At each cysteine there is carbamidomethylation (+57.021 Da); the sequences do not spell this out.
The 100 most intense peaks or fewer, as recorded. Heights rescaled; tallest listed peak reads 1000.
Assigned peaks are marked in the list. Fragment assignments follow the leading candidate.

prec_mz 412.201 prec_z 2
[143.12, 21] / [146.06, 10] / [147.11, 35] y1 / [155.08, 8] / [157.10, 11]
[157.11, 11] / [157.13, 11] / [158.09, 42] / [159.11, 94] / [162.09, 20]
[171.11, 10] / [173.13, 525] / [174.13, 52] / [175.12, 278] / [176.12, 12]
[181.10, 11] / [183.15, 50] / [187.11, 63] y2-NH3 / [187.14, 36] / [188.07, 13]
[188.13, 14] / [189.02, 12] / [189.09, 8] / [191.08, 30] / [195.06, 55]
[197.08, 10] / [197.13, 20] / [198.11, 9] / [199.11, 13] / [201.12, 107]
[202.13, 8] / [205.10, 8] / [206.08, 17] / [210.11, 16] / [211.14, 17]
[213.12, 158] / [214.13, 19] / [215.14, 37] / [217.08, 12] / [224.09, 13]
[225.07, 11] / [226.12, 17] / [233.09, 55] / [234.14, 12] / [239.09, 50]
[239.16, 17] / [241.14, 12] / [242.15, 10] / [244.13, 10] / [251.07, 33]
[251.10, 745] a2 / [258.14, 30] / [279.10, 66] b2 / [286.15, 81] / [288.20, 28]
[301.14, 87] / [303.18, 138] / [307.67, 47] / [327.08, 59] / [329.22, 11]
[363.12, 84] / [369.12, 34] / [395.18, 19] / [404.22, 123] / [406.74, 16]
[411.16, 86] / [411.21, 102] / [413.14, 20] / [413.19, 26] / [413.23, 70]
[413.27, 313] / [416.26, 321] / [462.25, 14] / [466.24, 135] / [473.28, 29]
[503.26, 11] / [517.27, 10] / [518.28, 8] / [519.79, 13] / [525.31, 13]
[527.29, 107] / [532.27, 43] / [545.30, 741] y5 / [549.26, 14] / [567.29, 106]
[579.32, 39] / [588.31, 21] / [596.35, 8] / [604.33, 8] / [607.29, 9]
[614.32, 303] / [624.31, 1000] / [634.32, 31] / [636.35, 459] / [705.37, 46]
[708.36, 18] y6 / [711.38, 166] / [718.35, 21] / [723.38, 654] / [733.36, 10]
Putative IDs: {"DYNNIGK": "uncertain"}

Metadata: Origin (species): Homo sapiens. The sample: material: kidney glomeruli (laser-microdissected, FFPE biopsy); clinical group: membranous nephropathy. Digest: trypsin. Instrument of acquisition: Q Exactive.